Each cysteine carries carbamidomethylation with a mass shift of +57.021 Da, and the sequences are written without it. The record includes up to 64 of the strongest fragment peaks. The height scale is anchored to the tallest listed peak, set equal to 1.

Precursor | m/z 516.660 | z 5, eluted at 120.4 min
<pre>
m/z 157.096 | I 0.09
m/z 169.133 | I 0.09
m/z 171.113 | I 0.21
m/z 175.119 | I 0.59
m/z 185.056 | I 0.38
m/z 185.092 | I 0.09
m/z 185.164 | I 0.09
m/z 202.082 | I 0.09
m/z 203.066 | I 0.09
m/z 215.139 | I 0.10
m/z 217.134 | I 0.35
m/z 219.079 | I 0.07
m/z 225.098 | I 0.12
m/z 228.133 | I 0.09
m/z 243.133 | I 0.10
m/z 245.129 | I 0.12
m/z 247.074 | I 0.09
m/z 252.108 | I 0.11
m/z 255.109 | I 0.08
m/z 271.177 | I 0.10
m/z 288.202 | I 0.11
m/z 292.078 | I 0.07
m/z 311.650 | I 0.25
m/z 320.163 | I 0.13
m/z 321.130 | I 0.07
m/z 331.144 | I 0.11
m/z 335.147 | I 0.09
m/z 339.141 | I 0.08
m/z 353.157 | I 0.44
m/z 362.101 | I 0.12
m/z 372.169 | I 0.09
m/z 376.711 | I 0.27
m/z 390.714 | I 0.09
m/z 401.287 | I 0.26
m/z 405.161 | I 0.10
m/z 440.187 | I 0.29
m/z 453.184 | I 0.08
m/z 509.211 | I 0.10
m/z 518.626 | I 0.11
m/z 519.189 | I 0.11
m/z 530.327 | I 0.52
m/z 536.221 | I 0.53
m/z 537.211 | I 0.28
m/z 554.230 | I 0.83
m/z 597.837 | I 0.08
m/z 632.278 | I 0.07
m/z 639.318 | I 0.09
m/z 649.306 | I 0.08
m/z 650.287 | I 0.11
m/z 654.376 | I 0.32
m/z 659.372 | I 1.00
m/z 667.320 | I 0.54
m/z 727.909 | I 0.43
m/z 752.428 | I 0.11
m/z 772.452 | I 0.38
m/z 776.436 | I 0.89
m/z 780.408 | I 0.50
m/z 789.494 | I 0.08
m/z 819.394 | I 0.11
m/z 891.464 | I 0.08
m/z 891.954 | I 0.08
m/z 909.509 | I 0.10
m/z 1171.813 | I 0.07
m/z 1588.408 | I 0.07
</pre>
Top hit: TNHSNIMDDPFIREHIEELLR
Chance of being right: 99%
Also possible: none
Mods: none
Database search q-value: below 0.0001
Protein: COP9 signalosome complex subunit 2 (COPS2, P61201)
Location: 332-352
Taxon: Homo sapiens
Precursor neutral mass: 2578.264 Da
Order not shown by the fragments: T1-H3, R13-E14
Peak labels:
<pre>
m/z 157.096 | I 0.09 | label ?
m/z 169.133 | I 0.09 | label ?
m/z 171.113 | I 0.21 | label ?
m/z 175.119 | I 0.59 | label y1
m/z 185.056 | I 0.38 | label ?
m/z 185.092 | I 0.09 | label ?
m/z 185.164 | I 0.09 | label ?
m/z 202.082 | I 0.09 | label internal SN
m/z 203.066 | I 0.09 | label ?
m/z 215.139 | I 0.10 | label internal IE-CO
m/z 217.134 | I 0.35 | label internal PF-CO
m/z 219.079 | I 0.07 | label internal MD-CO
m/z 225.098 | I 0.12 | label internal HS
m/z 228.133 | I 0.09 | label internal NI
m/z 243.133 | I 0.10 | label internal IE
m/z 245.129 | I 0.12 | label internal PF
m/z 247.074 | I 0.09 | label internal MD
m/z 252.108 | I 0.11 | label internal NH
m/z 255.109 | I 0.08 | label ?
m/z 271.177 | I 0.10 | label y2-NH3
m/z 288.202 | I 0.11 | label y2
m/z 292.078 | I 0.07 | label ?
m/z 311.650 | I 0.25 | label ?
m/z 320.163 | I 0.13 | label ?
m/z 321.130 | I 0.07 | label internal NHS-H2O
m/z 331.144 | I 0.11 | label ?
m/z 335.147 | I 0.09 | label b3-H2O
m/z 339.141 | I 0.08 | label internal NHS
m/z 353.157 | I 0.44 | label b3
m/z 362.101 | I 0.12 | label internal MDD
m/z 372.169 | I 0.09 | label ?
m/z 376.711 | I 0.27 | label ?
m/z 390.714 | I 0.09 | label ?
m/z 401.287 | I 0.26 | label y3
m/z 405.161 | I 0.10 | label ?
m/z 440.187 | I 0.29 | label b4
m/z 453.184 | I 0.08 | label internal NHSN
m/z 509.211 | I 0.10 | label ?
m/z 518.626 | I 0.11 | label ?
m/z 519.189 | I 0.11 | label ?
m/z 530.327 | I 0.52 | label y4
m/z 536.221 | I 0.53 | label b5-H2O
m/z 537.211 | I 0.28 | label b5-NH3
m/z 554.230 | I 0.83 | label b5
m/z 597.837 | I 0.08 | label y9++
m/z 632.278 | I 0.07 | label ?
m/z 639.318 | I 0.09 | label a6
m/z 649.306 | I 0.08 | label b6-H2O
m/z 650.287 | I 0.11 | label b6-NH3
m/z 654.376 | I 0.32 | label y10++
m/z 659.372 | I 1.00 | label y5
m/z 667.320 | I 0.54 | label b6
m/z 727.909 | I 0.43 | label y11++
m/z 752.428 | I 0.11 | label ?
m/z 772.452 | I 0.38 | label y6
m/z 776.436 | I 0.89 | label y12++
m/z 780.408 | I 0.50 | label ?
m/z 789.494 | I 0.08 | label ?
m/z 819.394 | I 0.11 | label ?
m/z 891.464 | I 0.08 | label y14++
m/z 891.954 | I 0.08 | label ?
m/z 909.509 | I 0.10 | label y7
m/z 1171.813 | I 0.07 | label ?
m/z 1588.408 | I 0.07 | label ?
</pre>

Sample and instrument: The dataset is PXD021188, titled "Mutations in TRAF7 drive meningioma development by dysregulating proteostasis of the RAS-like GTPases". The sample derives from Homo sapiens. Recorded for this sample: material: primary meningeal cells; extract: tryptic digest, total proteome. The enzyme used for digestion was trypsin. Acquired on Q Exactive HF.